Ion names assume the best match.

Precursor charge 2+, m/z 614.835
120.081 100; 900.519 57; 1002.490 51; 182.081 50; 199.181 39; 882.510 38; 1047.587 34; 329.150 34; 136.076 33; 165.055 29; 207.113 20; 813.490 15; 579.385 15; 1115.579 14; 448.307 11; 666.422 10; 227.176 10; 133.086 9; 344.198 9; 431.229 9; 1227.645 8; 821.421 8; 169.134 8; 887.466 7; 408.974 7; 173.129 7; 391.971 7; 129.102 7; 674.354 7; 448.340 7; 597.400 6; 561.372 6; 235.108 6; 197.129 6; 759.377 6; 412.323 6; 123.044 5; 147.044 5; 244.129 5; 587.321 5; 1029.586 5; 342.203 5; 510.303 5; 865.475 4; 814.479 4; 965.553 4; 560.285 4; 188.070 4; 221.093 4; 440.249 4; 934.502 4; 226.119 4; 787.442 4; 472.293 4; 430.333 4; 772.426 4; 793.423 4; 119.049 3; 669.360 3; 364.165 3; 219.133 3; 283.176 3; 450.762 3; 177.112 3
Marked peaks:
120.081 immonium F
136.076 immonium Y
169.134 int PV-CO
182.081 y1
197.129 int PV
199.181 a2
207.113 int FS-CO
227.176 b2
235.108 int FS
244.129 int DK
329.150 y2
342.203 b3
344.198 int PVF
431.229 int PVFS
440.249 int DKPV
450.762 b8^2
472.293 int KPVF
666.422 b6
759.377 y6
813.490 b7
882.510 b8-H2O
887.466 y7
900.519 b8
1002.490 y8
1029.586 b9-H2O
1047.587 b9
1115.579 y9
Putative peptide: LLDKPVFSFY
Confidence: 99%
Molecular formula: C62H89N11O15
Theoretical neutral mass: 1227.6540 Da
Intensity explained: 72%
Backbone bonds with an ion: 8 of 9
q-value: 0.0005
Neutral mass: 1227.655 Da

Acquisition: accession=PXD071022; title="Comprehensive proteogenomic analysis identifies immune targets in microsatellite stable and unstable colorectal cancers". Organism of origin: Homo sapiens. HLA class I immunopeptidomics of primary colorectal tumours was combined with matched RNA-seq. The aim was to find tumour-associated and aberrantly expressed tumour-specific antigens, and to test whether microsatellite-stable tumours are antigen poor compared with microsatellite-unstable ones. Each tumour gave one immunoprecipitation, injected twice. Sample details: material: primary tumor tissue (colon); clinical group: colorectal signet ring cell carcinoma; extract: HLA class I peptides (W6/32 immunoprecipitation). No protease digestion was performed before the peptides were measured. What were the spectra measured on? Orbitrap Ascend.